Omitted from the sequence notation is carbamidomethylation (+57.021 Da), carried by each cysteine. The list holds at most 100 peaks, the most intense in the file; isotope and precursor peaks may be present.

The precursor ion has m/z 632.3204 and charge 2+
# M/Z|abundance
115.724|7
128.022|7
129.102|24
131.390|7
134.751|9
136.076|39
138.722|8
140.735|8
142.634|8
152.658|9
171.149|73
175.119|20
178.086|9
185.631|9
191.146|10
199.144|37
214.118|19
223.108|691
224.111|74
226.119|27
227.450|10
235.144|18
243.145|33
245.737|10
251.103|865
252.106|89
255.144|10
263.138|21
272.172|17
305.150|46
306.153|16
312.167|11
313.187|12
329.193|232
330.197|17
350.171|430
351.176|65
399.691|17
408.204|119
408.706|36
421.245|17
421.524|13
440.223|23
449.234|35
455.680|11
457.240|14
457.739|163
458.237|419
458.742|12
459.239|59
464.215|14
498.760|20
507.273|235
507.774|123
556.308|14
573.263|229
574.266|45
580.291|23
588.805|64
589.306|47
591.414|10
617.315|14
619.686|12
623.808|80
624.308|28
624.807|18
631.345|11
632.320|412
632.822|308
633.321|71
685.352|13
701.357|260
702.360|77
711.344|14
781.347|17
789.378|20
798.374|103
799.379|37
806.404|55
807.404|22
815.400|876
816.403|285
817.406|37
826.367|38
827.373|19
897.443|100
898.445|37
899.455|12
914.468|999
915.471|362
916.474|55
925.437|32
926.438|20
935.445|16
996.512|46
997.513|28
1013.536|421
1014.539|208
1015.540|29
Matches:
  SYVVNKDEGPR	99%
Modified residues: none; Elemental formula: C54H86N16O19; Precursor error: +0.6 ppm; Explained intensity: 95%; Species: Flavobacterium johnsoniae; Neutral mass: 1262.626 Da
Annotated peaks: 136.076 [imm Y] | 171.149 [int(VV-CO)] | 175.119 [y1] | 199.144 [int(VV)] | 214.118 [int(VN)] | 223.108 [a2] | 224.111 [a2 13C] | 235.144 [int(YV-CO)] | 243.145 [int(NK)] | 251.103 [b2] | 252.106 [b2 13C] | 255.144 [y2-NH3] | 263.138 [int(YV)] | 272.172 [y2] | 312.167 [y3-NH3] | 313.187 [int(VVN)] | 329.193 [y3] | 330.197 [y3 13C] | 350.171 [b3] | 351.176 [b3 13C] | 399.691 [y7-NH3++] | 408.204 [y7++] | 408.706 [y7++ 13C] | 421.245 [a4] | 440.223 [y4-H2O] | 449.234 [b4] | 457.240 [int(VNKD)] | 457.739 [y8++] | 458.237 [y4] | 459.239 [y4 13C] | 498.760 [y9-NH3++] | 507.273 [y9++] | 507.774 [y9++ 13C] | 573.263 [y5] | 574.266 [y5 13C] | 580.291 [y10-NH3++] | 588.805 [y10++] | 589.306 [y10++ 13C] | 623.808 [p-NH3++] | 624.308 [p-NH3++ 13C] | 624.807 [p-NH3++ 13C2] | 632.320 [p++] | 632.822 [p++ 13C] | 633.321 [p++ 13C2] | 701.357 [y6] | 702.360 [y6 13C] | 789.378 [b7-NH3] | 798.374 [y7-NH3] | 799.379 [y7-NH3 13C] | 806.404 [b7] | 807.404 [b7 13C] | 815.400 [y7] | 816.403 [y7 13C] | 817.406 [y7 13C2] | 897.443 [y8-NH3] | 898.445 [y8-NH3 13C] | 899.455 [y8-NH3 13C2] | 914.468 [y8] | 915.471 [y8 13C] | 916.474 [y8 13C2] | 935.445 [b8] | 996.512 [y9-NH3] | 997.513 [y9-NH3 13C] | 1013.536 [y9] | 1014.539 [y9 13C] | 1015.540 [y9 13C2]

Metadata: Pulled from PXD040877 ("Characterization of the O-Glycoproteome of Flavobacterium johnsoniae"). Taxonomy: Flavobacterium johnsoniae UW101. The sample: strain: UW101; extract: SDS-PAGE gel bands, trypsin digest. Protein digestion was performed with trypsin. Instrument of acquisition: Orbitrap Fusion Lumos.